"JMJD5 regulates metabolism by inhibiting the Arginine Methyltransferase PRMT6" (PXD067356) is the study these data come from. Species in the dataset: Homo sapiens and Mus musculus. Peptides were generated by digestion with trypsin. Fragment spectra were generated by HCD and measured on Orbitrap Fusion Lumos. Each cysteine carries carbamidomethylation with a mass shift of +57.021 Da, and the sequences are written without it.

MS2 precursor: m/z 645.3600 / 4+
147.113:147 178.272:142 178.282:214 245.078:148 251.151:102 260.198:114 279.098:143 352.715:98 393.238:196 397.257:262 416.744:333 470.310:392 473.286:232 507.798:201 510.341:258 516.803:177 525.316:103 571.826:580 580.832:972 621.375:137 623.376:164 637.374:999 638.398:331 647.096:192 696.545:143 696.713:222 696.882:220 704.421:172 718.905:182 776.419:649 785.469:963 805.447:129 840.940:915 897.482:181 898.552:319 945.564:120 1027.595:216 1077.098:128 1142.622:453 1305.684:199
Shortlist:
#1 RSLLPHQISQIYDELFQIHLK (prob. 0.99)
Modified residues: none | Molecular formula: C119H188N32O32 | Precursor mass error: +1.6 ppm | Protein: Coiled-coil domain-containing protein 138 (CCDC138, Q96M89) | Position in protein: 170-190 | Taxon: Homo sapiens | Stretches of unproven order: R1-L4, P5-H6
Peak labels: 147.113 y1, 245.078 int. DE, 251.151 int. IH, 260.198 y2, 279.098 int. YD, 352.715 b6^2+, 393.238 y6^2+, 397.257 y3, 416.744 b7^2+, 470.310 b4, 473.286 b8^2+, 507.798 b9-18^2+, 510.341 y4, 516.803 b9^2+, 571.826 b10-18^2+, 580.832 b10^2+, 621.375 y5-17, 637.374 b11^2+, 638.398 y5, 704.421 b6, 718.905 b12^2+, 776.419 b13^2+, 785.469 y6, 840.940 b14^2+, 897.482 b15^2+, 898.552 y7, 945.564 b8, 1027.595 y8, 1142.622 y9, 1305.684 y10